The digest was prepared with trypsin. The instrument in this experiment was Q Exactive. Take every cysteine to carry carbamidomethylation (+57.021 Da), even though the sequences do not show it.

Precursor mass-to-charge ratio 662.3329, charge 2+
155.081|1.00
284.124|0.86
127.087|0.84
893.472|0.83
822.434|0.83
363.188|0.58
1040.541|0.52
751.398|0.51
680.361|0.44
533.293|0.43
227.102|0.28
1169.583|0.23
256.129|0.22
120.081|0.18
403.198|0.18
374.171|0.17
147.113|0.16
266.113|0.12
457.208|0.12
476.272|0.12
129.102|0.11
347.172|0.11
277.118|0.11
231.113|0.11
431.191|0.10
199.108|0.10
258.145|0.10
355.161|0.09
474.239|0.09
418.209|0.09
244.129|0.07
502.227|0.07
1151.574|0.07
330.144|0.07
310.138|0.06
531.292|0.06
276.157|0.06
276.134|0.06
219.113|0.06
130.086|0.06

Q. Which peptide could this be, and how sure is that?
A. GPEFAAAFGISEK
Certainty: secure, 99%
Alternative assignments: -

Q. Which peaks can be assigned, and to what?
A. imm F 120.081, a2 127.087, y1-H2O 129.102, y1-NH3 130.086, y1 147.113, b2 155.081, PE-CO internal 199.108, FA internal 219.113, PE internal 227.102, a3 256.129, y2-H2O 258.145, b3-H2O 266.113, AFG internal 276.134, y2 276.157, EF internal 277.118, b3 284.124, AAFG internal 347.172, y3 363.188, PEF internal 374.171, a4 403.198, b4 431.191, y4 476.272, b5 502.227, y5 533.293, y6 680.361, y7 751.398, y8 822.434, y9 893.472, y10 1040.541, y11-H2O 1151.574, y11 1169.583

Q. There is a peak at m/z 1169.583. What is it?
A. The ion y11 gives the peak at m/z 1169.583; it corresponds to the last 11 residues (EFAAAFGISEK), charge 1+.